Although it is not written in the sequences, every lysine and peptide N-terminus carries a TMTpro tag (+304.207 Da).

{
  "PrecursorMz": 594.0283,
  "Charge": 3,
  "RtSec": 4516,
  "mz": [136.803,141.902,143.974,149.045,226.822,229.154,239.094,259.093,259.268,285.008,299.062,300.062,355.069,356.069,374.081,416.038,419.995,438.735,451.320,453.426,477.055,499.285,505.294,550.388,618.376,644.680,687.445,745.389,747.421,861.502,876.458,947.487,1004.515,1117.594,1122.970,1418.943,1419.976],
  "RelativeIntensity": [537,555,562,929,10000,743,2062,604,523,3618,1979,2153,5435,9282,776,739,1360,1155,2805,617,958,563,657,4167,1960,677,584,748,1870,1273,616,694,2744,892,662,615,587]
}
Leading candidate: EAIEEAGLIVK, firm
Chemical formula: C68[13C]14H140N14[15N]4O24 | Calculated mass: 1779.0639 Da | Matched intensity: 25% | Neutral mass: 1779.063 Da
Fragment matches:
451.32  y1
505.29  b2
550.39  y2
618.38  b3
747.42  b4
876.46  b5
947.49  b6
1004.52  b7
1117.59  b8

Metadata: Digestion: trypsin. Instrument: Orbitrap Fusion Lumos.